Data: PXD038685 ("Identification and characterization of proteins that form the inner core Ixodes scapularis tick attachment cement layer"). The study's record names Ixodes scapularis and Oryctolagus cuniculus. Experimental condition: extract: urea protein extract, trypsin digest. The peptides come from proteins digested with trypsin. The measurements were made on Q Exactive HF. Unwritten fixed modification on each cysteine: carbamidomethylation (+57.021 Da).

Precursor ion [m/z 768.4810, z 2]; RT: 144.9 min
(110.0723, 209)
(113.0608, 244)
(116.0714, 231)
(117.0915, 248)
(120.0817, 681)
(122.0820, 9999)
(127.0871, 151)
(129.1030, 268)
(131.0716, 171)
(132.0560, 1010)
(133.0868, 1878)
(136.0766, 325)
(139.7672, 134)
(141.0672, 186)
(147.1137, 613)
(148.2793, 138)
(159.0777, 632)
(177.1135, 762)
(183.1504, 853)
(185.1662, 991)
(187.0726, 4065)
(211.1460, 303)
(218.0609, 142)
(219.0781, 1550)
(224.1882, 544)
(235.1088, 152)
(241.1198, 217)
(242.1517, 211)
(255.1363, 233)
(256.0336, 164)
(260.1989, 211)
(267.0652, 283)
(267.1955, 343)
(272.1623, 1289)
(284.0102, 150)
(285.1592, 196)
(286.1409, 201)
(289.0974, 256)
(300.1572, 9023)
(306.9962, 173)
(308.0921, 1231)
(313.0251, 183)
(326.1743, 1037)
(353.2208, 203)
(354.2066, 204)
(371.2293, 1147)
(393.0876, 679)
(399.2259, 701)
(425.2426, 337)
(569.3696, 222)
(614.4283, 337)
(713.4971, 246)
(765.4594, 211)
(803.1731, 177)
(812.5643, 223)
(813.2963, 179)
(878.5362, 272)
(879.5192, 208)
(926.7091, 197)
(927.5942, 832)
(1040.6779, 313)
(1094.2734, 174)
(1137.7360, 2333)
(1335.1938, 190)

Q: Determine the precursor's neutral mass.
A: The m/z less the proton mass (1.00728), all multiplied by 2, is 1534.947 Da.

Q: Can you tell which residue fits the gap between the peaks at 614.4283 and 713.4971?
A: The observed gap, 99.0688, agrees with the residue mass of valine (V), 99.0684.

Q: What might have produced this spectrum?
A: GELVPLDVVLQLLK
Estimated probability: 0.99
Next best: none in contention

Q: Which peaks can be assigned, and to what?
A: 129.1030: y_1-H2O, 147.1137: y_1, 159.0777: a_2, 183.1504: internal-PL-CO, 187.0726: b_2, 211.1460: internal-PL, 242.1517: internal-LQ, 260.1989: y_2, 272.1623: a_3, 300.1572: b_3, 326.1743: internal-PLD, 371.2293: a_4, 399.2259: b_4, 425.2426: internal-VPLD, 569.3696: y_10 2+, 614.4283: y_5, 713.4971: y_6, 812.5643: y_7, 927.5942: y_8, 1040.6779: y_9, 1137.7360: y_10

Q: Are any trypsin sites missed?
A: None were missed.

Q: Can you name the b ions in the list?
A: b2, b3 and b4.

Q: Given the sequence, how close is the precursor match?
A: Error in ppm: +9.1 (calculated m/z 768.4740).